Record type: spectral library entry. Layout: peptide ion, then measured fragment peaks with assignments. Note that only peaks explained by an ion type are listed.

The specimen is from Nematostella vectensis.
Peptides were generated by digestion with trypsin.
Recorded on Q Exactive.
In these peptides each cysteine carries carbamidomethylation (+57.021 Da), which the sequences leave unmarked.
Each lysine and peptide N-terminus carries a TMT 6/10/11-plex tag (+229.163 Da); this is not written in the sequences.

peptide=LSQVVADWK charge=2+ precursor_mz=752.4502
101.071 ... 0.05 Imm-Q,
230.170 ... 1.00 whole tag,
315.259 ... 0.09 a1,
343.253 ... 0.18 b1,
376.275 ... 0.35 y1,
430.287 ... 0.06 b2,
558.344 ... 0.08 b3,
562.354 ... 0.18 y2,
657.410 ... 0.07 b4,
748.415 ... 0.06 y4,
756.481 ... 0.05 b5,
847.487 ... 0.04 y5,
942.543 ... 0.07 b7
Est. probability: 99%

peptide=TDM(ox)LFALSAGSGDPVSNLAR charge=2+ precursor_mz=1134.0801
112.087 ... 0.02 Imm-R-NH3,
158.092 ... 0.02 y1-NH3,
169.133 ... 0.03 internal PV-CO,
175.119 ... 0.18 y1,
197.128 ... 0.02 internal PV,
202.082 ... 0.02 internal SN,
229.129 ... 0.02 y2-NH3,
230.170 ... 0.21 whole tag,
246.155 ... 0.03 y2,
284.160 ... 0.02 internal PVS,
303.222 ... 0.05 a1,
315.165 ... 0.02 internal SNL,
331.217 ... 0.07 b1,
359.238 ... 0.02 y3,
398.203 ... 0.03 internal PVSN,
418.249 ... 0.06 a2,
446.244 ... 0.37 b2,
456.255 ... 0.03 y4-NH3,
473.282 ... 0.02 y4,
529.280 ... 0.10 b3-CH4SO,
560.314 ... 0.03 y5,
593.278 ... 0.05 b3,
642.364 ... 0.13 b4-CH4SO,
678.367 ... 0.04 a4,
706.362 ... 0.04 b4,
738.424 ... 0.03 y7-H2O,
756.434 ... 1.00 y7,
789.432 ... 0.14 b5-CH4SO,
825.436 ... 0.02 a5,
853.431 ... 0.05 b5,
860.469 ... 0.15 b6-CH4SO,
924.467 ... 0.06 b6,
973.554 ... 0.11 b7-CH4SO,
1037.554 ... 0.04 b7,
1060.585 ... 0.05 b8-CH4SO,
1072.536 ... 0.06 y11,
1102.079 ... 0.10 precursor-CH4SO++,
1124.586 ... 0.02 b8,
1131.620 ... 0.02 b9-CH4SO,
1143.571 ... 0.05 y12,
1230.602 ... 0.10 y13,
1343.685 ... 0.05 y14,
1414.724 ... 0.05 y15,
1447.724 ... 0.13 b13-CH4SO,
1511.721 ... 0.03 b13,
1561.793 ... 0.04 y16,
1757.923 ... 0.02 y18-CH4SO
Est. probability: 99%

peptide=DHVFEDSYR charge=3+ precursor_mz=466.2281
102.055 ... 0.01 Imm-E,
110.071 ... 0.17 Imm-H,
112.087 ... 0.03 Imm-R-NH3,
120.080 ... 0.46 Imm-F,
136.075 ... 0.13 Imm-Y,
158.092 ... 0.07 y1-NH3,
175.118 ... 0.19 y1,
203.065 ... 0.01 internal DS,
223.107 ... 0.05 internal SY-CO,
230.169 ... 0.17 whole tag,
249.122 ... 0.05 internal FE-CO,
251.102 ... 0.03 internal SY,
277.117 ... 0.04 internal FE,
314.097 ... 0.02 internal EDS-H2O,
321.154 ... 0.05 y2-NH3,
332.107 ... 0.02 internal EDS,
338.180 ... 0.03 y2,
345.196 ... 0.37 b1,
392.143 ... 0.03 internal FED,
425.213 ... 0.26 y3,
454.259 ... 0.66 a2,
464.244 ... 0.04 b2-H2O,
482.254 ... 1.00 b2,
523.212 ... 0.03 y4-NH3,
540.239 ... 0.16 y4,
553.327 ... 0.08 a3,
581.322 ... 0.13 b3,
651.271 ... 0.05 y5-H2O,
669.281 ... 0.18 y5,
798.338 ... 0.01 y6-H2O,
816.349 ... 0.26 y6,
915.415 ... 0.02 y7
Est. probability: 99%

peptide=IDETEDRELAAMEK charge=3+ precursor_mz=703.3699
102.055 ... 0.12 Imm-E,
104.053 ... 0.04 Imm-M,
230.170 ... 1.00 whole tag,
315.258 ... 0.16 a1,
343.253 ... 0.20 b1,
376.275 ... 0.34 y1,
458.280 ... 0.38 b2,
505.317 ... 0.24 y2,
587.323 ... 0.17 b3,
636.356 ... 0.25 y3,
707.393 ... 0.31 y4,
778.431 ... 0.28 y5,
789.418 ... 0.07 a5,
816.905 ... 0.06 y12-H2O++,
817.411 ... 0.27 b5,
891.514 ... 0.16 y6,
932.438 ... 0.31 b6,
1020.556 ... 0.13 y7,
1060.545 ... 0.05 a7,
1071.513 ... 0.08 b7-NH3,
1088.539 ... 0.14 b7,
1159.631 ... 0.06 y8-NH3,
1176.658 ... 0.66 y8,
1189.587 ... 0.11 a8,
1200.556 ... 0.30 b8-NH3,
1217.582 ... 0.10 b8,
1291.684 ... 0.50 y9,
1302.672 ... 0.06 a9,
1330.667 ... 0.06 b9,
1401.702 ... 0.11 b10,
1472.740 ... 0.11 b11,
1521.772 ... 0.18 y11,
1603.780 ... 0.05 b12,
1650.816 ... 0.35 y12,
1704.828 ... 0.06 a13,
1732.819 ... 0.18 b13,
1765.843 ... 0.28 y13
Est. probability: 99%